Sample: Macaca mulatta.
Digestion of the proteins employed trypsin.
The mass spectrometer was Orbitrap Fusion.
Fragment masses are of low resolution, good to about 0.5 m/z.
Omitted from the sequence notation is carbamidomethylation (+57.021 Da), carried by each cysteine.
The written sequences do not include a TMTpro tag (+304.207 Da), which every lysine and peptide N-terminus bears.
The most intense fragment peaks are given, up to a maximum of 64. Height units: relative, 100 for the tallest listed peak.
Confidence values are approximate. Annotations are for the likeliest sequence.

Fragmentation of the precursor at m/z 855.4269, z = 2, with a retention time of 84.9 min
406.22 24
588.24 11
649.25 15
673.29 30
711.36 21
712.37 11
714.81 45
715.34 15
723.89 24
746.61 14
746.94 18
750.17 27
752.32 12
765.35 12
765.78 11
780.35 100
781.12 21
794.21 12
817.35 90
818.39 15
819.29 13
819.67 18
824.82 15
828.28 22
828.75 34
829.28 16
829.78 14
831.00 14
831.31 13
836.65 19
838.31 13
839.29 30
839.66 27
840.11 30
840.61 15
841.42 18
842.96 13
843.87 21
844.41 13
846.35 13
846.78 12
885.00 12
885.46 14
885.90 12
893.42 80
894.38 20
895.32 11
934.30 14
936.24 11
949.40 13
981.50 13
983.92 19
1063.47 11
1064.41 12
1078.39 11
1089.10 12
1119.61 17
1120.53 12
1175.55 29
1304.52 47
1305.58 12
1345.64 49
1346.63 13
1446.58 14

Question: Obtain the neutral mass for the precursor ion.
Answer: Take the m/z, subtract 1.00728, multiply what remains by 2, and you get 1708.839 Da.

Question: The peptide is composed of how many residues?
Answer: Residues: 13.

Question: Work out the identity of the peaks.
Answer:
* 406.22 = b1
* 588.24 = y6-H2O
* 817.35 = y8
* 818.39 = y8 isotope
* 846.35 = precursor-H2O++
* 893.42 = b5
* 894.38 = b5 isotope
* 1078.39 = y10
* 1175.55 = b8
* 1304.52 = y12
* 1305.58 = y12 isotope
* 1345.64 = b10
* 1346.63 = b10 isotope
* 1446.58 = b11

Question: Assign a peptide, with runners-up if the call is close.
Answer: TPENFPNAGLTMN
Reliability: 99%

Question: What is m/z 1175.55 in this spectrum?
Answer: Identity of m/z 1175.55: b8 - the first 8 residues (TPENFPNA), charge 1+.

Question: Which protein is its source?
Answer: Plasminogen (PLG, P12545), residues 412 to 424.